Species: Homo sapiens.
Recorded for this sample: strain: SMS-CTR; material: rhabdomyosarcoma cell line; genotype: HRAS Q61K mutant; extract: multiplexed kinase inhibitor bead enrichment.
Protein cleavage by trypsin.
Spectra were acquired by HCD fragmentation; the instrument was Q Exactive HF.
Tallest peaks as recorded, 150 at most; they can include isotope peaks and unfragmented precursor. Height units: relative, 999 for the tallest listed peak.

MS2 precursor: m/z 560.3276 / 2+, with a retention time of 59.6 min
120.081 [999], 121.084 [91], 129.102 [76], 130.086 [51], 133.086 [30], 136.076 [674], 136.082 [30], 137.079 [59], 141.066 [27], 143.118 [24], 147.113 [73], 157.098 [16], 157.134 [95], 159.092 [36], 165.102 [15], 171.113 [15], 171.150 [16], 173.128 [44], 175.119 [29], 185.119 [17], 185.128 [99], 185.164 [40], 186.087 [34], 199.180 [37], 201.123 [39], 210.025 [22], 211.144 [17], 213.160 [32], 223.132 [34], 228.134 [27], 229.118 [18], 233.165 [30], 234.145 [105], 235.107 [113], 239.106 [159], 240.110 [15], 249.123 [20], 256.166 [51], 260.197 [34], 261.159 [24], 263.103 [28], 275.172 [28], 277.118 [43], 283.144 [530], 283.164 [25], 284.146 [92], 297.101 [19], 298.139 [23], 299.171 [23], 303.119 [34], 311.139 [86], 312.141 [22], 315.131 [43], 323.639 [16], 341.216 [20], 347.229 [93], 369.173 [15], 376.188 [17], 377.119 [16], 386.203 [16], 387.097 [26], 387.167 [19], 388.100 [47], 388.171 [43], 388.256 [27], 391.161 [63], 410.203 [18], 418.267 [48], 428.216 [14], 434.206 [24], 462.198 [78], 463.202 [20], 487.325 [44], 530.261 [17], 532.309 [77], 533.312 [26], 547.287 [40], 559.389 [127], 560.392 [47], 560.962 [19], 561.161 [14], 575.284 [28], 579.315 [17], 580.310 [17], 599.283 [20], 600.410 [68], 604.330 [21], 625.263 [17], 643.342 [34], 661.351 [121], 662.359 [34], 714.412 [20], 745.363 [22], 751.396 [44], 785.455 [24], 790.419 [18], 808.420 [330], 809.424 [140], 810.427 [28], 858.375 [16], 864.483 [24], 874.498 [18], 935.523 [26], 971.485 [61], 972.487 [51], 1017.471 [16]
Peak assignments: 120.08: immonium F, 121.08: immonium F 13C, 129.10: y1-H2O, 130.09: y1-NH3, 147.11: y1, 157.13: a2, 185.13: b2, 256.17: b3, 275.17: y2, 388.26: y3, 604.33: y5, 751.40: y6, 864.48: y7, 935.52: y8
Candidate peptides:
1) LAAIFESIQK (leaning)